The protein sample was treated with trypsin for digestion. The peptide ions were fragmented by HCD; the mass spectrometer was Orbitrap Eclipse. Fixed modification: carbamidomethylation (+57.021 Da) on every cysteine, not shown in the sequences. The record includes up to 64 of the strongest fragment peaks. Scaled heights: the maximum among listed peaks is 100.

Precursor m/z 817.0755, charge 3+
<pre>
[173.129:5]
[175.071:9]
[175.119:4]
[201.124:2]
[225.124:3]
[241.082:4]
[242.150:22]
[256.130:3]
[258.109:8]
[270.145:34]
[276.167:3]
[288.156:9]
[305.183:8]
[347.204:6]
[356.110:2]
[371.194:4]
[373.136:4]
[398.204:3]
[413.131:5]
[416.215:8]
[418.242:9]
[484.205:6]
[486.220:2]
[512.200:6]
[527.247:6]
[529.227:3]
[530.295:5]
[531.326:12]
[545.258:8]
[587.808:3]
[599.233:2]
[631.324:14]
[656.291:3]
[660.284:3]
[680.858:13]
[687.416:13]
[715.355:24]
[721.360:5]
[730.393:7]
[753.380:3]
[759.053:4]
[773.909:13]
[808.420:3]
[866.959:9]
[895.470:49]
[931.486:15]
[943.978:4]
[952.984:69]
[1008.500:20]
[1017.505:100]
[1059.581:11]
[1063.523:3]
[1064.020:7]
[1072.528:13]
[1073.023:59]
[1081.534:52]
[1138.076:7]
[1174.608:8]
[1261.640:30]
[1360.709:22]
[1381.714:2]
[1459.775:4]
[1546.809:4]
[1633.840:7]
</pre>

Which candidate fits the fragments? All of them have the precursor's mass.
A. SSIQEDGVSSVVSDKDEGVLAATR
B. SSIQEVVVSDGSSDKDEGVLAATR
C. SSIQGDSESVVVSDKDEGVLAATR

Best fit: A

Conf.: 99%
Fragment ions: 173.13 is internal SI-CO, 175.07 is b2, 175.12 is y1, 201.12 is internal SI, 242.15 is internal IQ, 258.11 is internal QE, 270.15 is b3-H2O, 276.17 is y2, 288.16 is b3, 347.20 is y3, 371.19 is internal IQE, 373.14 is internal QED, 398.20 is b4-H2O, 416.22 is b4, 418.24 is y4, 486.22 is internal IQED, 527.25 is b5-H2O, 530.30 is y10 2+, 531.33 is y5, 545.26 is b5, 587.81 is y11 2+, 631.32 is y12 2+, 660.28 is b6, 680.86 is y13 2+, 687.42 is y7, 721.36 is y21 3+, 730.39 is y14 2+, 759.05 is y22 3+, 773.91 is y15 2+, 808.42 is y16-H2O 2+, 866.96 is y17 2+, 895.47 is y18 2+, 931.49 is y9, 943.98 is y19-H2O 2+, 952.98 is y19 2+, 1008.50 is y20-H2O 2+, 1017.51 is y20 2+, 1059.58 is y10, 1072.53 is y21-H2O 2+, 1073.02 is y21-NH3 2+, 1081.53 is y21 2+, 1138.08 is y22 2+, 1174.61 is y11, 1261.64 is y12, 1360.71 is y13, 1459.78 is y14, 1546.81 is y15, 1633.84 is y16